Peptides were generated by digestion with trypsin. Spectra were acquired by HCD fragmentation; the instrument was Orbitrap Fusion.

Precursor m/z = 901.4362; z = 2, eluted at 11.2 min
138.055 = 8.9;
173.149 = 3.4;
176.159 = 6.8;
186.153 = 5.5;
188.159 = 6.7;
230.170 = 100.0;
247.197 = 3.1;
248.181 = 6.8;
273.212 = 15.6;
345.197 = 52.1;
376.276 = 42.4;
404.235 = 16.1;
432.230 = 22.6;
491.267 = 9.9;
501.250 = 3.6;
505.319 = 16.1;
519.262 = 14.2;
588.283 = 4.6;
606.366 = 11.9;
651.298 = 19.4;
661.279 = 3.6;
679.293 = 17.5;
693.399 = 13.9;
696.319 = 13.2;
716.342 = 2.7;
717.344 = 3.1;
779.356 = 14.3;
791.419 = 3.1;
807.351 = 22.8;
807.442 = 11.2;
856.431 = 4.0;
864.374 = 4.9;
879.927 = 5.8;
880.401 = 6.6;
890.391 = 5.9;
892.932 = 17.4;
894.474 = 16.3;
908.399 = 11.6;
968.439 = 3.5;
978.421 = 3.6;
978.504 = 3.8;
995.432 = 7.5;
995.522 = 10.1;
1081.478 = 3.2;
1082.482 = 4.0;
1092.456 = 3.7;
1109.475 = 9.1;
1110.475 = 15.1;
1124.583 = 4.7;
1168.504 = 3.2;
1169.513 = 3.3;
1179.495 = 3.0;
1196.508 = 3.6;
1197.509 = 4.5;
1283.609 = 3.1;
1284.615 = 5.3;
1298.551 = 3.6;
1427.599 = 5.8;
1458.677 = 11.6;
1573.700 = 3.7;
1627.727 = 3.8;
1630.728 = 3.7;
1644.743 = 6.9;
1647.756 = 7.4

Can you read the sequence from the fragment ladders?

The uncharged mass of the precursor at m/z 901.4362 (2+) is 1800.858 Da.

y series, read from the C-terminus, starting from water plus a proton (19.018):
y1 376.276: +357.258 = K(+229.16)
y2 505.319: +129.043 = E
y3 606.366: +101.047 = T
y4 693.399: +87.033 = S
y5 807.442: +114.043 = N
y6 894.474: +87.032 = S
y7 995.522: +101.048 = T
y9 1283.609: +288.087 = a gap that could be C(+57.02) + Q
What remains between the final y ion and the whole peptide (MH+)? 518.26 = a gap that could be C(+57.02) + E, after taking off the terminal +229.16

b ladder, starting at 1.007 for a proton, read from the N-terminus:
b1 345.197: +344.190 = D with the terminal +229.16
b2 432.230: +87.033 = S
b3 519.262: +87.032 = S
b4 679.293: +160.031 = C(+57.02)
b5 807.351: +128.058 = Q
b6 908.399: +101.048 = T
b7 995.432: +87.033 = S
b8 1109.475: +114.043 = N
b9 1196.508: +87.033 = S
Delta (MH+ - H2O - last b): 587.35 = residues left unassigned

The peptide in the match is (+229.16)-DSSC(+57.02)QTSNSTEK(+229.16), at 1800.857 Da by calculation.

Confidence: very strong
Peak assignments: 230.170 [intact tag] | 345.197 [b1] | 376.276 [y1] | 404.235 [a2] | 432.230 [b2] | 491.267 [a3] | 501.250 [b3-H2O] | 505.319 [y2] | 519.262 [b3] | 606.366 [y3] | 651.298 [a4] | 661.279 [b4-H2O] | 679.293 [b4] | 693.399 [y4] | 779.356 [a5] | 807.351 [b5] | 807.442 [y5] | 880.401 [a6] | 890.391 [b6-H2O] | 894.474 [y6] | 908.399 [b6] | 978.504 [y7-NH3] | 995.432 [b7] | 995.522 [y7] | 1081.478 [a8] | 1082.482 [a8 iso1] | 1092.456 [b8-NH3] | 1109.475 [b8] | 1168.504 [a9] | 1169.513 [a9 iso1] | 1196.508 [b9] | 1197.509 [b9 iso1] | 1283.609 [y9]